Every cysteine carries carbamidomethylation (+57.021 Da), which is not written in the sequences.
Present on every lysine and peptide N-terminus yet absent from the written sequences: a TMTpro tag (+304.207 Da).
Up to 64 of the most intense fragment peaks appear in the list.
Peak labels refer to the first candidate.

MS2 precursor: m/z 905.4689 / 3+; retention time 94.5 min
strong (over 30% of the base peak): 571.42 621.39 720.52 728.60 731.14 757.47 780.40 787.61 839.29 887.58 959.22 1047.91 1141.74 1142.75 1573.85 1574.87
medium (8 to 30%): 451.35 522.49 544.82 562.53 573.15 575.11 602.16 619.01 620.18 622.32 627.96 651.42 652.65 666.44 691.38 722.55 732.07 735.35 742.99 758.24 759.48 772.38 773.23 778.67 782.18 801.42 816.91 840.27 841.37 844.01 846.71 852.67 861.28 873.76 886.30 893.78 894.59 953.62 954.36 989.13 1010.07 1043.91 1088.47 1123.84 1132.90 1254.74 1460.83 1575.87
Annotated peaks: 451.35: y1, 522.49: y2, 651.42: y3, 780.40: y4, 1141.74: y7, 571.42: y7 2+, 1254.74: y8, 627.96: y8 2+, 1047.91: y15 2+, 621.39: b3, 666.44: b9 2+, 1460.83: b10, 731.14: b10 2+, 1573.85: b11, 787.61: b11 2+, 1132.90: b17 2+, 778.67: b11-H2O 2+, 959.22: b14-H2O 2+, 622.32: b3 iso1, 1142.75: y7 iso1, 1574.87: b11 iso1
Sequence: STQPQQNNEELPTYEEAK
Certainty: confident
Modifications: only the fixed ones
Molecular formula: C104[13C]14H186N26[15N]4O42
Precursor error: +5.8 ppm
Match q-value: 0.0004
Protein match: Angiomotin-like protein 1 (AMOTL1, Q8IY63)
Position in protein: 178-195
Neutral mass: 2713.385 Da

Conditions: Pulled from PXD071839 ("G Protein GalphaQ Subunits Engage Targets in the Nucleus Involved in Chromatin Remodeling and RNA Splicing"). Species sampled: Homo sapiens. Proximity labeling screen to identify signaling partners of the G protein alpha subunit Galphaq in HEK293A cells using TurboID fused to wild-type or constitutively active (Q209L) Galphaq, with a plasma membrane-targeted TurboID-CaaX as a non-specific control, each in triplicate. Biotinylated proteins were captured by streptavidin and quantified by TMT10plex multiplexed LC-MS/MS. The sample: strain: HEK293A; material: cells; extract: streptavidin pulldown of biotinylated proteins; multiplexed conditions: Galphaq(Q209L)-TurboID, Galphaq(wild type)-TurboID, TurboID-CaaX control. For digestion, trypsin was used. Acquisition: CID on Orbitrap Fusion. Fragments were measured at unit resolution, so match them within 0.5 m/z.